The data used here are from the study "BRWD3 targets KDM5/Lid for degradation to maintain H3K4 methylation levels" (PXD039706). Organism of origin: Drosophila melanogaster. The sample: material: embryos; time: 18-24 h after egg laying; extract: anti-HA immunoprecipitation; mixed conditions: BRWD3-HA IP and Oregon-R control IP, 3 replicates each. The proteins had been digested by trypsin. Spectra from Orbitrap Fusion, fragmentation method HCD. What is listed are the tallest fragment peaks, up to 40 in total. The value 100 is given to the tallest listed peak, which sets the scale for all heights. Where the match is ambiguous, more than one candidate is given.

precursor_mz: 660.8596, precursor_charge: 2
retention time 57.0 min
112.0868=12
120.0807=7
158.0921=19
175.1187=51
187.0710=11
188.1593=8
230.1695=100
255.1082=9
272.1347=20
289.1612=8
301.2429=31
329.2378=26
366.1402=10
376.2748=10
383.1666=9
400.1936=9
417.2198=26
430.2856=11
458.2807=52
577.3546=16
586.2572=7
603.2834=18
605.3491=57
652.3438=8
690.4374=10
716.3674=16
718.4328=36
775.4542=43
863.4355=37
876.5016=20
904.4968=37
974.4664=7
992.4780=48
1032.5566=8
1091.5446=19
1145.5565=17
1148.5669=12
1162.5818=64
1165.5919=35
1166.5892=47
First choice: (tmt)-VEFLGEQNR
P(correct): 99%
Theoretical neutral mass: 1319.7037 Da; Mass error: +0.8 ppm; Intensity explained: 76%; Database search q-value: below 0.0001; Source protein: Small ribosomal subunit protein eS28 (RpS28b, Q9W334); Protein positions: 28-36; Stretches of unproven order: none
Ion assignments:
112.0868=12 (immonium R-NH3)
120.0807=7 (immonium F)
158.0921=19 (y1-NH3)
175.1187=51 (y1)
187.0710=11 (int. GE)
188.1593=8 (?)
230.1695=100 (cleaved tag)
255.1082=9 (?)
272.1347=20 (y2-NH3)
289.1612=8 (y2)
301.2429=31 (a1)
329.2378=26 (b1)
366.1402=10 (?)
376.2748=10 (?)
383.1666=9 (?)
400.1936=9 (y3-NH3)
417.2198=26 (y3)
430.2856=11 (a2)
458.2807=52 (b2)
577.3546=16 (a3)
586.2572=7 (y5-NH3)
603.2834=18 (y5)
605.3491=57 (b3)
652.3438=8 (precursor-NH3 2+)
690.4374=10 (a4)
716.3674=16 (y6)
718.4328=36 (b4)
775.4542=43 (b5)
863.4355=37 (y7)
876.5016=20 (a6)
904.4968=37 (b6)
974.4664=7 (y8-H2O)
992.4780=48 (y8)
1032.5566=8 (b7)
1091.5446=19 (?)
1145.5565=17 (?)
1148.5669=12 (?)
1162.5818=64 (?)
1165.5919=35 (?)
1166.5892=47 (?)